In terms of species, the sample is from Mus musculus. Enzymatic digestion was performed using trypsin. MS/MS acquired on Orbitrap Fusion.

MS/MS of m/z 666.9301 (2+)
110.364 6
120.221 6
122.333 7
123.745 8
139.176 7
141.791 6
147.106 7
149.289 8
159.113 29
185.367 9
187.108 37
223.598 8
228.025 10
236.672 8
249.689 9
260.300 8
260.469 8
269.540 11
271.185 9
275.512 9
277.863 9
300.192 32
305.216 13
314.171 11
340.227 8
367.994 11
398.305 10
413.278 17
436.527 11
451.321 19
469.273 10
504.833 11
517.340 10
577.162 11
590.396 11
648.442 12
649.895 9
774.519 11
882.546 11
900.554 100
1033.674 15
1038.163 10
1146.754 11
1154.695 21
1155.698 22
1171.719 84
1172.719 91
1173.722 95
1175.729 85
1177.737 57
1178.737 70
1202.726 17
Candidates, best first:
- SVLLEAIRK(tmtpro): probable
Elemental formula: C54[13C]7H110N14[15N]2O16; Theoretical neutral mass: 1331.8461 Da; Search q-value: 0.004; Species: Mus musculus; Order not fixed by the main ion series: S1-V2, E5-R8
Peak identities:
110.364 6 unknown
120.221 6 unknown
122.333 7 unknown
123.745 8 unknown
139.176 7 unknown
141.791 6 unknown
147.106 7 unknown
149.289 8 unknown
159.113 29 a2+
185.367 9 unknown
187.108 37 b2+
223.598 8 unknown
228.025 10 unknown
236.672 8 unknown
249.689 9 unknown
260.300 8 unknown
260.469 8 unknown
269.540 11 unknown
271.185 9 unknown
275.512 9 unknown
277.863 9 unknown
300.192 32 b3+
305.216 13 intact tag
314.171 11 unknown
340.227 8 unknown
367.994 11 unknown
398.305 10 unknown
413.278 17 b4+
436.527 11 unknown
451.321 19 y1+
469.273 10 unknown
504.833 11 unknown
517.340 10 y6++
577.162 11 unknown
590.396 11 y2-NH3+
648.442 12 unknown
649.895 9 unknown
774.519 11 y4-NH3+
882.546 11 b8+
900.554 100 unknown
1033.674 15 y6+
1038.163 10 unknown
1146.754 11 y7+
1154.695 21 unknown
1155.698 22 unknown
1171.719 84 unknown
1172.719 91 unknown
1173.722 95 unknown
1175.729 85 unknown
1177.737 57 unknown
1178.737 70 unknown
1202.726 17 unknown